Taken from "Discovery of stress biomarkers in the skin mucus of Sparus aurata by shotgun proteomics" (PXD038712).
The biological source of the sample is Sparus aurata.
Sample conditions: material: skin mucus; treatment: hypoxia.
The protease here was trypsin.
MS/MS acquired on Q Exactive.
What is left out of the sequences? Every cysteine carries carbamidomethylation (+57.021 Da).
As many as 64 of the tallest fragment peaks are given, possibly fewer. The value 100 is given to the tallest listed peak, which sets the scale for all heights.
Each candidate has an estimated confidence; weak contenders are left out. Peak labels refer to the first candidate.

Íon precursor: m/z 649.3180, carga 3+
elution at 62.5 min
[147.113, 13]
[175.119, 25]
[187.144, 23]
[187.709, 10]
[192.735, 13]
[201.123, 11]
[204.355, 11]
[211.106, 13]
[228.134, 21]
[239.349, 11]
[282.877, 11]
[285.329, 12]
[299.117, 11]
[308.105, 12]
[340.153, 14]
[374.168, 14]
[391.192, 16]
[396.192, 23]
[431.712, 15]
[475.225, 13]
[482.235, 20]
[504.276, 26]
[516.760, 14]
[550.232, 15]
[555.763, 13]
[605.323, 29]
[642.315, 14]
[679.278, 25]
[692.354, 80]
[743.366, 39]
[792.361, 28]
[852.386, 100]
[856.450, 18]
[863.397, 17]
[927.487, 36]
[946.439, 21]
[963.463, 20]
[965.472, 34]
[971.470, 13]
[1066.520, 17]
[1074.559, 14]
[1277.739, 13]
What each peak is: 175.119 [y1], 391.192 [y3], 504.276 [y4], 605.323 [y5], 692.354 [y6], 852.386 [y7], 965.472 [y8], 1066.520 [y9], 374.168 [y3-NH3], 550.232 [b5-H2O], 679.278 [b6-NH3], 792.361 [b7-NH3], 396.192 [b7-H2O++], 863.397 [b8-NH3], 431.712 [b8-H2O++], 963.463 [b9-H2O], 482.235 [b9-H2O++], 201.123 [int(LS)]
Proposed sequence: QNTSHQLATLCSTLSER (99%)
Chemical formula: C78H132N26O30S
Mass error: -0.1 ppm
Matched intensity: 58%
Cleavages seen: 8 of 16
Residues whose order the peaks leave open: Q1-A8, S15-E16